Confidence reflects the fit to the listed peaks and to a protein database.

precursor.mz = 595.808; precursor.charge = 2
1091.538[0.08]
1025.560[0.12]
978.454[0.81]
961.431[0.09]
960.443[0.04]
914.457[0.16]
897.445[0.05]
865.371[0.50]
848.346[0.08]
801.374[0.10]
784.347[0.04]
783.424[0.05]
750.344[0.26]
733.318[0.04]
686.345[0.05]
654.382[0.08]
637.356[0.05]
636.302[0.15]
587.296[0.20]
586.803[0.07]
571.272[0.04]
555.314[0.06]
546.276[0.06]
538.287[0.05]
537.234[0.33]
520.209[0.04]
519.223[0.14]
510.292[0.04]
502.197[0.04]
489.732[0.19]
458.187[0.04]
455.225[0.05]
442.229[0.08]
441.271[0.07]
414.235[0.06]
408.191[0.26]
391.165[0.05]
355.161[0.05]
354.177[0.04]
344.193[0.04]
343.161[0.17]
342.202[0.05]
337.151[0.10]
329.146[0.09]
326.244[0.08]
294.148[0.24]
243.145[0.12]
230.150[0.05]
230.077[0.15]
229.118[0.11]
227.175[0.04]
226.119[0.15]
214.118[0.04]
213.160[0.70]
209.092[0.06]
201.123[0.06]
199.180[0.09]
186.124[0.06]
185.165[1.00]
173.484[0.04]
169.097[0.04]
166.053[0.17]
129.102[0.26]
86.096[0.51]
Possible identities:
1. VLLDNVENKM[Oxidation] [99%]
Modified residues: oxidation on M10 | Chemical formula: C50H87N13O18S | Taxon: Homo sapiens | Observed mass: 1189.601 Da
What each peak is: 86.096: Imm-L/I, 166.053: y1, 185.165: a2, 186.124: NV-CO internal, 199.180: LL-CO internal, 201.123: LD-CO internal, 213.160: b2, 214.118: NV internal, 227.175: LL internal, 229.118: LD internal, 230.077: DN internal, 230.150: y2-CH4SO, 243.145: NK internal, 294.148: y2, 326.244: b3, 329.146: DNV internal, 342.202: LLD internal, 343.161: LDN internal, 344.193: y3-CH4SO, 391.165: y3-NH3, 408.191: y3, 441.271: b4, 442.229: LDNV internal, 458.187: DNVE internal, 489.732: y8++, 519.223: y4-H2O, 520.209: y4-NH3, 537.234: y4, 538.287: b5-NH3, 546.276: y9++, 555.314: b5, 586.803: precursor-H2O++, 587.296: precursor-NH3++, 636.302: y5, 637.356: b6-NH3, 654.382: b6, 686.345: y6-CH4SO, 733.318: y6-NH3, 750.344: y6, 783.424: b7, 801.374: y7-CH4SO, 848.346: y7-NH3, 865.371: y7, 914.457: y8-CH4SO, 960.443: y8-H2O, 961.431: y8-NH3, 978.454: y8, 1025.560: b9, 1091.538: y9

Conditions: Sample: Homo sapiens. Recorded for this sample: run type: fraction series; strain: SK-N-MC expressing HLA-A*02:01; material: cells; health: Ewing sarcoma; treatment: interferon gamma; dose: 100 IU/mL; time: 24 h; extract: HLA class I peptides (bb7.2 immunoprecipitation); fraction: 9. The analysis was done without digesting the sample with a protease. Instrument used: Orbitrap Fusion. Fragmentation used: HCD.